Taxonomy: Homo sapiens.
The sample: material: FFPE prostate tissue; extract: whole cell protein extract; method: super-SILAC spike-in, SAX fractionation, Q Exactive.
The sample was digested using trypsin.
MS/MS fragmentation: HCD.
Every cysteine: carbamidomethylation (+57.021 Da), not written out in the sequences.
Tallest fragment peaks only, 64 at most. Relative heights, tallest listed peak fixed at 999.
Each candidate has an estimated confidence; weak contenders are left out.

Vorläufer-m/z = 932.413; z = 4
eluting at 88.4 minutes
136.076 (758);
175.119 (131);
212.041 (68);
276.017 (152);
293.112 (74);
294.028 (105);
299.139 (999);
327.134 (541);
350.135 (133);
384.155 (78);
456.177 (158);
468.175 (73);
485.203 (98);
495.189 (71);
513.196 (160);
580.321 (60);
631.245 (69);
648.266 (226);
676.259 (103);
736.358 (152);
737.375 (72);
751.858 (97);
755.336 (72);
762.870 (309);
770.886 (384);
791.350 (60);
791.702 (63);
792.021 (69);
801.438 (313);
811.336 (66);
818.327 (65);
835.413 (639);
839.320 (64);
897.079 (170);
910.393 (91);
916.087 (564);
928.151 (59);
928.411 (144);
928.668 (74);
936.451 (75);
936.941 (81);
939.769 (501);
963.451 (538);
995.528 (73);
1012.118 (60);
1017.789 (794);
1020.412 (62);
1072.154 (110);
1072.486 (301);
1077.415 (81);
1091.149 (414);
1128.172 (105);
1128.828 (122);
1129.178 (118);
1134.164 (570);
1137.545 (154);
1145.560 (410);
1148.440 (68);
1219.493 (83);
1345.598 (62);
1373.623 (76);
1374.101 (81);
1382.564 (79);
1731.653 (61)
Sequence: YYEGYYAAGPGYGGRN(+0.98)DSDPTYGQQGHPNTWKR (confidence 0.85); YYEGYYAAGPGYGGRNDSDPTYGQQGHPNTWKR with an M+1 precursor (confidence 0.05)
The 1 Da shift has two readings: isotope or deamidation.
Calculated mass: 3725.6196 Da | Cleavages seen: 15 of 32 | Protein match: Lipoma-preferred partner (LPP, Q93052) | Position in protein: 296-328 | Organism: Homo sapiens
Fragment assignments for the first candidate: 136.076 (Imm-Y) | 175.119 (y1) | 293.112 (internal YE) | 299.139 (a2) | 327.134 (b2) | 350.135 (internal YEG) | 384.155 (internal GYY) | 456.177 (b3) | 485.203 (a4) | 495.189 (b4-H2O) | 513.196 (b4) | 648.266 (a5) | 676.259 (b5) | 736.358 (y12++) | 791.350 (y21+++) | 801.438 (y6) | 835.413 (y14++) | 839.320 (b6) | 897.079 (y24+++) | 916.087 (y25+++) | 928.151 (precursor-NH3++++) | 936.451 (y16++) | 939.769 (y26+++) | 963.451 (y27+++) | 995.528 (y8) | 1017.789 (y28+++) | 1020.412 (b9-H2O) | 1072.154 (y29+++) | 1072.486 (y29+++ isotope) | 1091.149 (y30+++) | 1134.164 (y31+++) | 1373.623 (y25++)